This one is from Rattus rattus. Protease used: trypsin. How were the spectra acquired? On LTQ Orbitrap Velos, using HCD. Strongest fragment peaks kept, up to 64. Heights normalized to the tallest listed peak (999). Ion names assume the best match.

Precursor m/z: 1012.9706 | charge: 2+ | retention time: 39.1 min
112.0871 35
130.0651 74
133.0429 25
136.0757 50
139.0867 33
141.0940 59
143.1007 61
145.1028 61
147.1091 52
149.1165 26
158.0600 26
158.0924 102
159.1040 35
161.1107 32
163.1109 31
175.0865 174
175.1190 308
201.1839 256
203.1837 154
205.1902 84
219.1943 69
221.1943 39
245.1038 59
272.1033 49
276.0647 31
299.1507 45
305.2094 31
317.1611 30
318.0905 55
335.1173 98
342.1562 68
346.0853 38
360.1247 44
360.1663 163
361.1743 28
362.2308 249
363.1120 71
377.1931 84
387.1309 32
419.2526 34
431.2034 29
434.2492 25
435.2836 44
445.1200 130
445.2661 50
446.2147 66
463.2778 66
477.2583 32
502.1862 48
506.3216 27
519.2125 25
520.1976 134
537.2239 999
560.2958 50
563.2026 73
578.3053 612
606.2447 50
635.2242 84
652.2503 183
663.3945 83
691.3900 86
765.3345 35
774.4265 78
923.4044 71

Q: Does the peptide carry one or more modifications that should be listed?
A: Yes, it is modified: an iTRAQ 8-plex tag on the N-terminus, oxidation on M5, carbamidomethylation on C12 and oxidation on W13.

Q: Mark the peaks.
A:
- y1 +R, 175.1190
- y2 +W[+15.9949], 377.1931
- y3 +C[+57.0215], 537.2239
- y4 +D, 652.2503
- y5 +L, 765.3345
- y7 +GT, 923.4044
- b1 +[+304.2054]-G, 362.2308
- b2 +T, 463.2778
- b3 +D, 578.3053
- b4 +I, 691.3900
- y1-NH3, 158.0924
- y2-NH3, 360.1663
- y3-H2O, 519.2125
- y3-NH3, 520.1976
- y4-NH3, 635.2242
- b2-H2O, 445.2661
- b3-H2O, 560.2958
- b5-CH4SO, 774.4265
- a2, 435.2836
- a4, 663.3945
- int. DC[+57.0215], 276.0647
- int. C[+57.0215]W[+15.9949]-CO, 335.1173
- int. C[+57.0215]W[+15.9949], 363.1120
- imm. R-NH3, 112.0871
- imm. C(cam), 133.0429
- imm. Y, 136.0757
- intact tag, 305.2094
- y2-NH3 13C, 361.1743

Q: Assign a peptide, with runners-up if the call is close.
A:
  [+304.2054]-GTDIM[+15.9949]YTGTLDC[+57.0215]W[+15.9949]R | highly likely, 90%

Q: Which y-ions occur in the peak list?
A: y1, y2, y3, y4, y5 and y7.

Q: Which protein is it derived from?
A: ADP/ATP translocase 2 (Slc25a5, Q09073, Rattus norvegicus), residues 246 to 259; it is shared, with other genes numbering 1.

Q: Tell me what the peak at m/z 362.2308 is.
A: m/z 362.2308 represents b1, namely the first residue (G), charge 1+.

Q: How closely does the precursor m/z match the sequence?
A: Theoretical m/z = 1012.9716, thus error = -1.0 ppm.